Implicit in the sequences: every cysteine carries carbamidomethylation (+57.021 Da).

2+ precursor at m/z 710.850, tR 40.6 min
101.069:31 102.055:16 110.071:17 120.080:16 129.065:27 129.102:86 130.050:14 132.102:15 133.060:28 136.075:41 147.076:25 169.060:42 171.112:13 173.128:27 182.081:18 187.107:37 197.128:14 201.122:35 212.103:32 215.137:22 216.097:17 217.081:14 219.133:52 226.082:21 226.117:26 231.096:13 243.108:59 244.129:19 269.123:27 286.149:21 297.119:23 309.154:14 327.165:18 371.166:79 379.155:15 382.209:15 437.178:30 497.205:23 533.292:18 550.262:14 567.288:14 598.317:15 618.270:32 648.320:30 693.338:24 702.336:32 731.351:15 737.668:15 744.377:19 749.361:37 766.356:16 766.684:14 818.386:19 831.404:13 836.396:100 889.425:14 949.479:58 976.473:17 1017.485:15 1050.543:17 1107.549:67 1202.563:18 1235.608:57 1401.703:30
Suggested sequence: GQGAGTLSTDKGESL
How sure: 99%
Monoisotopic mass: 1419.6842 Da
Share of listed intensity explained: 53%
Bond coverage: 11 of 14
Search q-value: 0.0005
Protein match: Cysteine and glycine-rich protein 1 (Csrp1, P97315)
Precursor neutral mass: 1419.685 Da
Assigned peaks:
* 101.069 = imm. Q
* 102.055 = imm. E
* 129.065 = int. GA
* 132.102 = y1
* 169.060 = b2-NH3
* 197.128 = int. TL-H2O
* 201.122 = y2-H2O
* 215.137 = int. TL
* 217.081 = int. TD
* 219.133 = y2
* 226.082 = b3-NH3
* 243.108 = b3
* 244.129 = int. DK
* 297.119 = b4-NH3
* 371.166 = b5
* 533.292 = y5
* 567.288 = b7-H2O
* 648.320 = y6
* 702.336 = precursor-NH3++
* 731.351 = y7-H2O
* 749.361 = y7
* 818.386 = y8-H2O
* 836.396 = y8
* 949.479 = y9
* 1107.549 = y11
* 1202.563 = b13
* 1235.608 = y13

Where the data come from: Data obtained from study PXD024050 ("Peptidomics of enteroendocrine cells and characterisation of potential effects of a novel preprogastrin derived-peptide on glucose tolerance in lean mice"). The sample analysed here came from Mus musculus. The workflow contained no protease digestion step. Measurements were performed with Q Exactive as the instrument.